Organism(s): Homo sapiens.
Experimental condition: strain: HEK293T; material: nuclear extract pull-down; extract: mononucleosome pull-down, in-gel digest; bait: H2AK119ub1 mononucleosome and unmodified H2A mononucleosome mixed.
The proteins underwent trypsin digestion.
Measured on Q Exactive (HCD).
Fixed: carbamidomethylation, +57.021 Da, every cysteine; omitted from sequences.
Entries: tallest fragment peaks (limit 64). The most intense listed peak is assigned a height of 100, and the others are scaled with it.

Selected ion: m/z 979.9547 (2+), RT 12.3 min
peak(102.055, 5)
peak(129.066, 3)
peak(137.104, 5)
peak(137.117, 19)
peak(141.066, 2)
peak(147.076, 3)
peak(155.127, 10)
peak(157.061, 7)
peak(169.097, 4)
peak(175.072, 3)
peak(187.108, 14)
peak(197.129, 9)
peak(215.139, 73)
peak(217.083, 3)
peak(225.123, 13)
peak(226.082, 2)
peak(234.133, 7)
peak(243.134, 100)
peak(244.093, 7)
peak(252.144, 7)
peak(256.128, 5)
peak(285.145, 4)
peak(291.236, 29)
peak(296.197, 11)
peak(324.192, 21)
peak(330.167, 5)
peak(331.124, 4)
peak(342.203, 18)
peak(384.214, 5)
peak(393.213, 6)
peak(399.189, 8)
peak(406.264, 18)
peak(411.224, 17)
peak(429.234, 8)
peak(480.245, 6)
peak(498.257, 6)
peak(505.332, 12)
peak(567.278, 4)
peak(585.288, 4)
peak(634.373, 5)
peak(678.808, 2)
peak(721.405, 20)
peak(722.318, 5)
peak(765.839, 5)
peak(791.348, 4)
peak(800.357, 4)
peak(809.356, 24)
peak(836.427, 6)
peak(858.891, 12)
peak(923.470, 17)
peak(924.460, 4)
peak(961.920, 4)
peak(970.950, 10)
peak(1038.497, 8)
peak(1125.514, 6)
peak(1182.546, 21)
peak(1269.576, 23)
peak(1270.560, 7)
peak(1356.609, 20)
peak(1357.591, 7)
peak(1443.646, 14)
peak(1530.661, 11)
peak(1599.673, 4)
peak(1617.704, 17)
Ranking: {"ELVSSSSSGSDSDSEVDK(+8)K(+8)": "99%"}
Modified residues: a heavy SILAC label on K18 and a heavy SILAC label on K19 | Error: +0.7 ppm | Bond coverage: 17 of 18 | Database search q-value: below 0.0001 | Species: Homo sapiens | Precursor neutral mass: 1957.895 Da | Order not fixed by the main ion series: E1-L2
Peak labels:
| m/z | ion |
|---|---|
| 102.055 | a1 |
| 137.117 | y1-H2O |
| 147.076 | SS-CO internal |
| 155.127 | y1 |
| 157.061 | SS-H2O internal |
| 169.097 | VS-H2O internal |
| 175.072 | SS internal |
| 187.108 | VS internal |
| 215.139 | a2 |
| 217.083 | SE internal |
| 225.123 | b2-H2O |
| 243.134 | b2 |
| 252.144 | DK(+8) internal |
| 291.236 | y2 |
| 324.192 | b3-H2O |
| 342.203 | b3 |
| 406.264 | y3 |
| 411.224 | b4-H2O |
| 429.234 | b4 |
| 498.257 | b5-H2O |
| 505.332 | y4 |
| 585.288 | b6-H2O |
| 634.373 | y5 |
| 678.808 | y13++ |
| 721.405 | y6 |
| 722.318 | y14++ |
| 765.839 | y15++ |
| 800.357 | y16-H2O++ |
| 809.356 | y16++ |
| 836.427 | y7 |
| 858.891 | y17++ |
| 923.470 | y8 |
| 970.950 | prec-H2O++ |
| 1038.497 | y9 |
| 1125.514 | y10 |
| 1182.546 | y11 |
| 1269.576 | y12 |
| 1356.609 | y13 |
| 1443.646 | y14 |
| 1530.661 | y15 |
| 1617.704 | y16 |